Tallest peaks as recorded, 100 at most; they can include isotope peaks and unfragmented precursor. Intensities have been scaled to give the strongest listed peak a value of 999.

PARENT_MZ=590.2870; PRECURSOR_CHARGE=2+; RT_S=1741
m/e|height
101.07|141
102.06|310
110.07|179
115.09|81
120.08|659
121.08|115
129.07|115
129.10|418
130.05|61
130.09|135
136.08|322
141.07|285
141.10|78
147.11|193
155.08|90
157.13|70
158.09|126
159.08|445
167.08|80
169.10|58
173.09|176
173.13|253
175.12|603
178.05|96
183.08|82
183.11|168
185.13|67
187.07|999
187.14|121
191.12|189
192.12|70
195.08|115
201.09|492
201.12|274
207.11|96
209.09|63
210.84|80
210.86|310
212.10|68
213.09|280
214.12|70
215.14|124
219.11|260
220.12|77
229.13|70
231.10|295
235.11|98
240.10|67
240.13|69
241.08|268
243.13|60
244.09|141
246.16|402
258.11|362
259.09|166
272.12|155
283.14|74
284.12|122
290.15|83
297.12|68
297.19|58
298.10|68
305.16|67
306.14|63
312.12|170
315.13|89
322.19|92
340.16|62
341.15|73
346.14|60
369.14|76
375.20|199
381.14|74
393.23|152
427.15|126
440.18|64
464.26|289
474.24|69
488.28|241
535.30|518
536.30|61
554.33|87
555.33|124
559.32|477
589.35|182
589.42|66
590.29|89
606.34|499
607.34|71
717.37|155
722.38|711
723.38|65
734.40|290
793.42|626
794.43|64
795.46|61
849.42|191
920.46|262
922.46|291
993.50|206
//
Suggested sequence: GEAEAYAIEAR
Certainty: confident
Alternatives: nothing close
Molecular formula: C50H78N14O19
Precursor mass error: +2.3 ppm
Share of listed intensity explained: 37%
Bond coverage: 9 of 10
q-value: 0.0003
Observed mass: 1178.559 Da
Order not shown by the fragments: G1-E2
Peak assignments: 175.12 -> y1, 246.16 -> y2, 375.20 -> y3, 488.28 -> y4, 559.32 -> y5, 722.38 -> y6, 793.42 -> y7, 922.46 -> y8, 993.50 -> y9, 187.07 -> b2, 258.11 -> b3, 158.09 -> y1-NH3, 229.13 -> y2-NH3, 240.10 -> b3-H2O, 369.14 -> b4-H2O, 440.18 -> b5-H2O, 159.08 -> a2, 272.12 -> int AEA, 306.14 -> int AYA, 102.06 -> imm. E, 136.08 -> imm. Y, 723.38 -> y6+i

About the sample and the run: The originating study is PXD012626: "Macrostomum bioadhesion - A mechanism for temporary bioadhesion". This one is from Macrostomum lignano. Footprint, tail tissue or PNA pull-down proteins reduced (DTT), alkylated (iodoacetamide), digested with trypsin, chymotrypsin, V8, LysC or LysN, ZipTip C18 cleanup; nano-HPLC C18 column coupled to Q Exactive. Proteins were subjected to digestion with trypsin. Instrument and fragmentation method: Q Exactive, HCD.